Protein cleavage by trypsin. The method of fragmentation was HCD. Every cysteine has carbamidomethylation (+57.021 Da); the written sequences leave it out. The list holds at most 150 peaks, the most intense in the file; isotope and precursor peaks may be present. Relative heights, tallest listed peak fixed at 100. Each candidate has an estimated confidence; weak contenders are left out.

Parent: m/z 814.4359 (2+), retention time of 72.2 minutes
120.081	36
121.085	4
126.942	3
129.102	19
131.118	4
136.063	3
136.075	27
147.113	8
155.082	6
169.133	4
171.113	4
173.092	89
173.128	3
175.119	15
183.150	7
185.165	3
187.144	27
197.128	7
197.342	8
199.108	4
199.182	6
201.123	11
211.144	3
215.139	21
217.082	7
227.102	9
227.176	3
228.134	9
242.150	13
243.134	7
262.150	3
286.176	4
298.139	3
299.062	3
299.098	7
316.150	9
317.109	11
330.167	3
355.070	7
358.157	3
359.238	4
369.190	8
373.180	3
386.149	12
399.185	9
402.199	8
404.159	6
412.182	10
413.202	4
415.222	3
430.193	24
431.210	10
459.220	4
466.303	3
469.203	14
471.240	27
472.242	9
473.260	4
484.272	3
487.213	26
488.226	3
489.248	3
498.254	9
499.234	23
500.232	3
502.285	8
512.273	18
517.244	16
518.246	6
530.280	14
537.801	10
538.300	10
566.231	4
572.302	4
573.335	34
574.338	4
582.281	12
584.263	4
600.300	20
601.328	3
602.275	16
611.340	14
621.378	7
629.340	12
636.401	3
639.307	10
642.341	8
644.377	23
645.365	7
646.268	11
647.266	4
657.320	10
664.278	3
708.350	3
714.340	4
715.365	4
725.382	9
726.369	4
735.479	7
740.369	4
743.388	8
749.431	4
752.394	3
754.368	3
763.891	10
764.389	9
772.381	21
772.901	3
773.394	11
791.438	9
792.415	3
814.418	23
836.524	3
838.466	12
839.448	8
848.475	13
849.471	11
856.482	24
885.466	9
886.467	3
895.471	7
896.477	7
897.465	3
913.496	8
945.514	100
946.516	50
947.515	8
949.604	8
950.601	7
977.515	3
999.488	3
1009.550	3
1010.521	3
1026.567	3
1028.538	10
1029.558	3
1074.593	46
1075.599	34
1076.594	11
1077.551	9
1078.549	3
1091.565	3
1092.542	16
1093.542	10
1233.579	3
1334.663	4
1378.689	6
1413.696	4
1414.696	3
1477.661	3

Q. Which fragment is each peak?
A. {"173.09": "y(2)", "286.18": "y(3)", "488.23": "y(5)", "602.28": "y(7)", "715.37": "y(8)", "772.38": "y(9)", "885.47": "y(10)", "999.49": "y(11)", "1413.70": "y(15)", "215.14": "b(2)", "431.21": "b(4)", "530.28": "b(5)", "629.34": "b(6)", "743.39": "b(7)", "856.48": "b(8)", "913.50": "b(9)", "1026.57": "b(10)", "155.08": "y(2)-H2O", "584.26": "y(7)-H2O", "754.37": "y(9)-H2O", "197.13": "b(2)-H2O", "413.20": "b(4)-H2O", "512.27": "b(5)-H2O", "611.34": "b(6)-H2O", "725.38": "b(7)-H2O", "726.37": "b(7)-NH3", "838.47": "b(8)-H2O", "839.45": "b(8)-NH3", "895.47": "b(9)-H2O", "1009.55": "b(10)-NH3", "187.14": "a(2)", "502.29": "a(5)", "228.13": "internal-GIG", "298.14": "internal-TDV-H2O", "316.15": "internal-TDV", "317.11": "internal-GGSD", "330.17": "internal-ITD", "886.47": "y(10) isotope", "896.48": "b(9)-H2O isotope", "1414.70": "y(15) isotope"}

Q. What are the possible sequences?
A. TITDVVNIGIGGSDLGP (confident, 99%)

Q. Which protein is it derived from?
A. Glucose-6-phosphate isomerase (GPI, A0A2B4RZL8), residues 159 to 175.

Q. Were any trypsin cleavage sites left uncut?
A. The peptide contains none.

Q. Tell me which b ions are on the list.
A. b2, b4, b5, b6, b7, b8, b9 and b10.

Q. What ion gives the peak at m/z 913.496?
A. m/z 913.496 is identified as b(9), representing the first 9 residues (TITDVVNIG), charge 1+.